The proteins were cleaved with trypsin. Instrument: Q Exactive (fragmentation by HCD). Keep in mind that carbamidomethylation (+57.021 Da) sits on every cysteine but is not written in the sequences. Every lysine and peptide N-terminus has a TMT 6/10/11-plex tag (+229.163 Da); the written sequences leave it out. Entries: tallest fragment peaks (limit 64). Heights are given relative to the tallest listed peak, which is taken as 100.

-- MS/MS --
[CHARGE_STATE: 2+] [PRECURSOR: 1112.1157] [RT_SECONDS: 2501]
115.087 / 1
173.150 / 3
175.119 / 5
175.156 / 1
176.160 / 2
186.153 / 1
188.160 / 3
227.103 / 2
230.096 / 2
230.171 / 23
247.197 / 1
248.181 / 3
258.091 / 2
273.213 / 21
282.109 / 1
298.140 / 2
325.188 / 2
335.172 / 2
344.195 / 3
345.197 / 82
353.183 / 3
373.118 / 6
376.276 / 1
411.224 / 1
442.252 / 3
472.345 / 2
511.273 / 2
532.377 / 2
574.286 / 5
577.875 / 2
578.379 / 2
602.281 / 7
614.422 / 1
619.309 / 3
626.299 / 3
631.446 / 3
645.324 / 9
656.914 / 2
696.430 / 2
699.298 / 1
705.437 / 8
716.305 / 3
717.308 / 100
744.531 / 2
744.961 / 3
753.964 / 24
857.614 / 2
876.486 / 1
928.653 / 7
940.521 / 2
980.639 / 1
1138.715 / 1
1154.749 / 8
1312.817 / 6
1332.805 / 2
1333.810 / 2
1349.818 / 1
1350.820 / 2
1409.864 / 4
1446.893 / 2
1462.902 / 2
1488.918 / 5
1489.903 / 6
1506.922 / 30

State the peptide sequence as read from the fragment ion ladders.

Neutral mass 2222.217 Da (precursor m/z 1112.1157, 2+).

Reading from the C-terminal end, the y series starts at water plus a proton (19.018):
y1 175.119: +156.101 = R
y2 532.377: +357.258 = K(+229.16)
y3 631.446: +99.069 = V
y4 744.531: +113.085 = L/I
y5 857.614: +113.083 = L/I
y6 928.653: +71.039 = A
y8 1154.749: +226.096 = a gap (could be E + P, in either order)
y10 1312.817: +158.068 = a gap (could be A + S, or G + T, in either order)
y11 1409.864: +97.047 = P
y12 1506.922: +97.058 = P
Subtracting the last y ion from MH+: 716.30 = an open gap

b series, N-terminal residue first, counted from a proton (1.007):
b1 345.197: +344.190 = D with the terminal +229.16
b2 442.252: +97.055 = P
b3 602.281: +160.029 = C(+57.02)
b4 717.308: +115.027 = D

What the steps support is DPCDPP[158.068 Da][226.096 Da]ALLVKR; they leave the rest open. Read L as L or I.

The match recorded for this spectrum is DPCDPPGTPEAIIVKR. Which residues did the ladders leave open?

158.068: GT, 158.069 by calculation
226.096: PE, 226.095 by calculation
Its calculated mass is 2222.213 Da, and the precursor gives 2222.217.

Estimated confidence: near certain
Peak identities:
y1 +R	175.119
y2 +K	532.377
y3 +V	631.446
y4 +I	744.531
y5 +I	857.614
y6 +A	928.653
y8 +PE	1154.749
y8^2+	577.875
y10 +GT	1312.817
y10^2+	656.914
y11 +P	1409.864
y11^2+	705.437
y12 +P	1506.922
y12^2+	753.964
b1 +D	345.197
b2 +P	442.252
b3 +C	602.281
b4 +D	717.308
y3-NH3	614.422
y11-H2O^2+	696.430
y12-H2O	1488.918
y12-NH3	1489.903
y12-H2O^2+	744.961
b4-H2O	699.298
a3	574.286
int(PE)	227.103
int(PC-CO)	230.096
int(PC)	258.091
int(PEA)	298.140
int(PPGT)	353.183
int(PCD)	373.118
int(PEAI)	411.224
intact tag	230.171
y8^2+ 13C	578.379